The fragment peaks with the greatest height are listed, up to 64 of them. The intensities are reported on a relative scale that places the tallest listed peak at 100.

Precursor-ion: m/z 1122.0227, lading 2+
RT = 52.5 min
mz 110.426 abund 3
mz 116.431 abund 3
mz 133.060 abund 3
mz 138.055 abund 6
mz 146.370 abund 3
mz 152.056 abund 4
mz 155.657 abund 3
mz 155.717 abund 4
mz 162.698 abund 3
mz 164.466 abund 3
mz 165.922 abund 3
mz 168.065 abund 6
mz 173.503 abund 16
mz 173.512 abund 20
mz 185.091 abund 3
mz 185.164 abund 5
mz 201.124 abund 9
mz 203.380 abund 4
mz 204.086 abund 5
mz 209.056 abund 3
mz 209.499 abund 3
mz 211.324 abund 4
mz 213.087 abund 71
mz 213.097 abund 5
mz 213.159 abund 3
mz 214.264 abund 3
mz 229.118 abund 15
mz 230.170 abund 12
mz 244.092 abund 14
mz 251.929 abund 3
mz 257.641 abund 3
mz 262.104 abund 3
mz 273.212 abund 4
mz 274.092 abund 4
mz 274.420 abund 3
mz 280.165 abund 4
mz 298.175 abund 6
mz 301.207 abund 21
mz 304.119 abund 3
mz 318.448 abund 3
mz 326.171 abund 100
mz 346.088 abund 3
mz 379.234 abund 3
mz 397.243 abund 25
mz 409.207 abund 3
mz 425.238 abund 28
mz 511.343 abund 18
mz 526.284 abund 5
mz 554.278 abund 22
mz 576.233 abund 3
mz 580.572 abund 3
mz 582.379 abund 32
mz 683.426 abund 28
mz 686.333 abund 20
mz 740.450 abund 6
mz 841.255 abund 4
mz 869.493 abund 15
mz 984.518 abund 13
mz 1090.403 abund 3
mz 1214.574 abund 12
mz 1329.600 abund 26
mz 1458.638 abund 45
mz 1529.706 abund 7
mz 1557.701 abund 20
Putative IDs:
- (tmt)-APLATGEDDDDEVPDLVEN [almost certain, 99%]
Mods: a TMT 6/10/11-plex tag on the N-terminus; Explained intensity: 61%; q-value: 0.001; Taxon: Homo sapiens; Measured neutral mass: 2242.031 Da; Stretches of unproven order: P2-L3, P14-V17
Fragment ions: 326.171 [internal EVP] | 1458.638 [b12] | 582.379 [b4] | 425.238 [internal VPDL] | 683.426 [b5] | 1329.600 [b11] | 554.278 [internal PDLVE] | 301.207 [b1] | 1557.701 [b13] | 686.333 [y6] | 511.343 [b3] | 869.493 [b7] | 244.092 [y2-H2O] | 984.518 [b8] | 1214.574 [b10] | 230.170 [tag ion] | 1529.706 [a13] | 740.450 [b6] | 273.212 [a1] | 262.104 [y2] | 133.060 [y1] | 346.088 [internal DDD]

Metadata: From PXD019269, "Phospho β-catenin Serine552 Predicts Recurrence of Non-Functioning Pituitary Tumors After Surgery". Organism: Homo sapiens. Recorded for this sample: material: pituitary tumour tissue; clinical group: non-functioning pituitary tumour; extract: TiO2 phosphopeptide enrichment; tmt channels: non-invasive/non-recurrent (126), invasive (127, 129), recurrent (130); fraction: bRPLC fraction 5. Digestion protease: trypsin. Fragmentation by HCD; spectra measured on LTQ Orbitrap.